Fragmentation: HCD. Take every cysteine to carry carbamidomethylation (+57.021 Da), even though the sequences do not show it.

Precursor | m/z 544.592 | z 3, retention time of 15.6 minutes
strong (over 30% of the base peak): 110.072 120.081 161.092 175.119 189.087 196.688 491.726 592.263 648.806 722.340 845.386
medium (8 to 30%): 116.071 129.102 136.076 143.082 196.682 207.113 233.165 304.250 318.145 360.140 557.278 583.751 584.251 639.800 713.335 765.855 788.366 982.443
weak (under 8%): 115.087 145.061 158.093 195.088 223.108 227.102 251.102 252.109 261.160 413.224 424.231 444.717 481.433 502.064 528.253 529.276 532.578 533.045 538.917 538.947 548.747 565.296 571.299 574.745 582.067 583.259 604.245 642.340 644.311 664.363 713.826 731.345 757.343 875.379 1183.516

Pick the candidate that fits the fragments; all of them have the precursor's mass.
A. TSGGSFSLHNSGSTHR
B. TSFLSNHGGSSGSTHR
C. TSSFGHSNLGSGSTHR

Pick B, TSFLSNHGGSSGSTHR.

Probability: 99%
Fragment ions: {"110.072": "immonium H", "120.081": "immonium F", "145.061": "internal-GS", "158.093": "y1-NH3", "161.092": "a2", "175.119": "y1", "189.087": "b2", "195.088": "internal-HG", "233.165": "internal-FL-CO", "252.109": "internal-NH", "261.160": "internal-FL", "318.145": "b3-H2O", "413.224": "y3", "491.726": "y10^2", "538.917": "precursor-NH3^3", "548.747": "y11^2", "557.278": "y5", "583.259": "y12-H2O^2", "583.751": "y12-NH3^2", "584.251": "y12-NH3^2+i", "592.263": "y12^2", "639.800": "y13-H2O^2", "644.311": "y6", "648.806": "y13^2", "713.335": "y7-H2O", "713.826": "y14-NH3^2", "722.340": "y14^2", "731.345": "y7", "757.343": "y15-NH3^2", "765.855": "y15^2", "788.366": "y8", "845.386": "y9", "982.443": "y10", "1183.516": "y12"}